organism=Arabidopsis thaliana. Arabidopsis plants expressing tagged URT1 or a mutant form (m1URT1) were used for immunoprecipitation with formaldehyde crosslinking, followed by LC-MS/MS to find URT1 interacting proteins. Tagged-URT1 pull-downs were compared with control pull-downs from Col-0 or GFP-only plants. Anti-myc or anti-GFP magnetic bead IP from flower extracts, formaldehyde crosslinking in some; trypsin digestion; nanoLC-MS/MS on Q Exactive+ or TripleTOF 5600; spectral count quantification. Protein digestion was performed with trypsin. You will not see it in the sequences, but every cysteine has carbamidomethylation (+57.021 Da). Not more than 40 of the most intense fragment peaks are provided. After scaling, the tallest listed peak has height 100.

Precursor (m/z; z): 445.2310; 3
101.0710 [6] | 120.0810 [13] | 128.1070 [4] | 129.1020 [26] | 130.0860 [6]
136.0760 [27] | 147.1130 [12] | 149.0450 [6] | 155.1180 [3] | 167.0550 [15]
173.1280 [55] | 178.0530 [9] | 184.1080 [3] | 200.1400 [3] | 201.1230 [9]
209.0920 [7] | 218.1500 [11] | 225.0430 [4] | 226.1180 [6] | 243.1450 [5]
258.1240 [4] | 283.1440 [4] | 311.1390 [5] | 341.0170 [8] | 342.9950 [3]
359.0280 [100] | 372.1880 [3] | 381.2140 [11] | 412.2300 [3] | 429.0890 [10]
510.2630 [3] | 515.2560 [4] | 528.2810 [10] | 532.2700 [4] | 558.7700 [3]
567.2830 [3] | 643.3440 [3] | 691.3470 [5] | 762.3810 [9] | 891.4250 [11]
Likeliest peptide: TVNKEAYFYAK
Match probability: 0.99
Mods: none
Calculated monoisotopic mass: 1332.6714 Da
Share of listed intensity explained: 55%
Bond coverage: 9 of 10
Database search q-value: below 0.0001
Fragment ions: imm F at 120.0810; y1-H2O at 129.1020; y1-NH3 at 130.0860; imm Y at 136.0760; y1 at 147.1130; a2 at 173.1280; y2-H2O at 200.1400; b2 at 201.1230; y2 at 218.1500; internal-NK at 243.1450; internal-YF-CO at 283.1440; internal-YF at 311.1390; internal-NKE at 372.1880; y3 at 381.2140; y8^2 at 510.2630; y4 at 528.2810; b9^2 at 558.7700; y9^2 at 567.2830; b6 at 643.3440; y5 at 691.3470; y6 at 762.3810; y7 at 891.4250